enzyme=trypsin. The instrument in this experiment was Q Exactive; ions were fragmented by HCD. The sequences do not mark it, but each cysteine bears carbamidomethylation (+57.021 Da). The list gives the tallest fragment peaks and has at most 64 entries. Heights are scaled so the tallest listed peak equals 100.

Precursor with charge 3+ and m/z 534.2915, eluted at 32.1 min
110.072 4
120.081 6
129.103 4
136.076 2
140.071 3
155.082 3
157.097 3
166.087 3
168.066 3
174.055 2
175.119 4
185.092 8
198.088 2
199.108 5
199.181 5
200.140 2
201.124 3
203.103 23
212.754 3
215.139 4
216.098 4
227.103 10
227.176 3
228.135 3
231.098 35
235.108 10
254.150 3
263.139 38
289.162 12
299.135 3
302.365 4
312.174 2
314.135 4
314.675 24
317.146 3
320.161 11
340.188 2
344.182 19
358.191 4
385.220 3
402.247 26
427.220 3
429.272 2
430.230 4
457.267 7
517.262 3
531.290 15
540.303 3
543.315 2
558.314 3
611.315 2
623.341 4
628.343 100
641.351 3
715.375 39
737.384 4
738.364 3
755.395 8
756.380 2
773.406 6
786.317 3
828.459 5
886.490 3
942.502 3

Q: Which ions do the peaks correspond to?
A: 175.119 -> y1, 289.162 -> y3, 402.247 -> y4, 531.290 -> y5, 628.343 -> y6, 314.675 -> y6²⁺, 715.375 -> y7, 358.191 -> y7²⁺, 828.459 -> y8, 942.502 -> y9, 231.098 -> b2, 344.182 -> b3, 457.267 -> b4, 558.314 -> b5, 773.406 -> b7, 886.490 -> b8, 385.220 -> y4-NH3, 611.315 -> y6-NH3, 540.303 -> b5-H2O, 641.351 -> b6-H2O, 755.395 -> b7-H2O, 756.380 -> b7-NH3, 203.103 -> a2, 429.272 -> a4, 157.097 -> internal-SP-CO, 185.092 -> internal-SP, 198.088 -> internal-TN-H2O, 199.108 -> internal-PE-CO, 199.181 -> internal-LI-CO, 200.140 -> internal-NI-CO, 201.124 -> internal-IS, 215.139 -> internal-IT, 216.098 -> internal-TN, 227.103 -> internal-PE, 227.176 -> internal-LI, 228.135 -> internal-NI, 299.135 -> internal-TTN-H2O, 314.135 -> internal-SPE, 317.146 -> internal-TTN, 340.188 -> internal-PEI, 427.220 -> internal-ISPE, 430.230 -> internal-ITTN

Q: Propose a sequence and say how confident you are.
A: TELITTNISPEIGGR (99%)

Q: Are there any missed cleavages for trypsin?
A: No site was missed.

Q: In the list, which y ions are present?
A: y1, y3, y4, y5, y6, y7, y8 and y9.

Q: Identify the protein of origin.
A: Transporter (JBJ86_07890, A0A128XDU8), residues 174 to 188; number of other genes with the same peptide: 4.